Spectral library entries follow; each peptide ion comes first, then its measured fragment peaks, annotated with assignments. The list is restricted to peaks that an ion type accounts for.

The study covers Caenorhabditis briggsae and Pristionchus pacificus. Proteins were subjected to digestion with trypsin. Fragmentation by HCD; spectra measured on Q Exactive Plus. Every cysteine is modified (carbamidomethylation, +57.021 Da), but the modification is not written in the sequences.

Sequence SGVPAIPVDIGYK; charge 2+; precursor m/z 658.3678
129.10   0.049 [y1-H2O+]
130.09   0.025 [y1-NH3+]
136.08   0.048 [imm. Y]
141.10   0.121 [internal-PA-CO]
145.06   0.032 [b2+]
147.11   0.055 [y1+]
169.10   0.829 [internal-PA]
197.13   0.023 [internal-VP]
216.13   0.029 [a3+]
244.13   0.110 [b3+]
254.15   0.023 [internal-GVP]
282.18   0.433 [internal-PAI]
312.16   0.021 [internal-PVD]
341.18   0.018 [b4+]
367.20   0.037 [y3+]
384.22   0.018 [a5+]
396.22   0.048 [y7++]
412.22   0.047 [b5+]
425.24   0.024 [internal-IPVD]
452.76   0.046 [y8++]
480.28   0.109 [y4+]
497.31   0.045 [a6+]
525.30   0.055 [b6+]
536.81   0.588 [y10++]
595.30   0.031 [y5+]
694.38   0.020 [y6+]
791.43   1.000 [y7+]
904.51   0.139 [y8+]
975.55   0.103 [y9+]
1072.61   0.329 [y10+]
Match confidence: 99%

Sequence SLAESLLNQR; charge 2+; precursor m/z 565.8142
84.04   0.041 [imm. E-H2O]
86.10   0.389 [imm. L/I]
87.06   0.046 [imm. N]
101.07   0.036 [imm. Q]
102.06   0.031 [imm. E]
173.09   0.089 [internal-AE-CO]
173.13   1.000 [a2+]
175.12   0.074 [y1+]
185.13   0.033 [internal-LA]
201.09   0.178 [internal-AE]
201.12   0.704 [b2+]
270.11   0.024 [internal-AES-H2O]
272.16   0.205 [b3+]
288.12   0.056 [internal-AES]
303.18   0.035 [y2+]
373.21   0.027 [a4+]
401.20   0.046 [b4+]
417.22   0.184 [y3+]
456.75   0.034 [y8-H2O++]
470.22   0.026 [b5-H2O+]
530.31   0.234 [y4+]
643.39   0.146 [y5+]
730.42   0.432 [y6+]
841.45   0.038 [y7-H2O+]
859.47   0.263 [y7+]
912.49   0.036 [y8-H2O+]
913.48   0.032 [y8-NH3+]
930.50   0.540 [y8+]
Match confidence: 99%

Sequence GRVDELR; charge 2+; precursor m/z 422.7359
72.08   1.000 [imm. V]
84.05   0.041 [imm. E-H2O]
86.10   0.448 [imm. L/I]
102.06   0.123 [imm. E]
112.09   0.098 [imm. R-NH3]
158.09   0.165 [y1-NH3+]
175.12   0.491 [y1+]
197.10   0.254 [b2-NH3+]
214.13   0.067 [b2+]
271.18   0.038 [y2-NH3+]
288.20   0.896 [y2+]
385.71   0.095 [y6-NH3++]
394.22   0.038 [y6++]
414.23   0.167 [precursor-NH3++]
417.25   0.239 [y3+]
428.22   0.363 [b4+]
529.27   0.097 [a5+]
532.27   0.133 [y4+]
557.27   0.635 [b5+]
631.34   0.253 [y5+]
Match confidence: 99%

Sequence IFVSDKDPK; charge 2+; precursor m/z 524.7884
84.08   0.085 [imm. K-NH3]
86.10   0.326 [imm. L/I]
101.11   0.035 [imm. K]
120.08   0.106 [imm. F]
129.10   0.153 [y1-H2O+]
130.09   0.019 [y1-NH3+]
147.11   0.120 [y1+]
187.11   0.010 [internal-VS]
226.15   0.105 [y2-H2O+]
227.14   0.011 [y2-NH3+]
233.16   0.271 [a2+]
235.14   0.162 [y4-H2O++]
244.17   1.000 [y2+]
261.16   0.230 [b2+]
331.16   0.016 [internal-SDK]
359.15   0.011 [internal-DKD]
359.19   0.012 [y3+]
360.23   0.029 [b3+]
430.23   0.021 [internal-VSDK]
446.19   0.099 [internal-SDKD]
468.25   0.023 [y8++]
487.29   0.021 [y4+]
562.29   0.015 [b5+]
689.35   0.083 [y6+]
787.39   0.047 [b7-H2O+]
788.41   0.185 [y7+]
805.41   0.339 [b7+]
935.48   0.050 [y8+]
Match confidence: 99%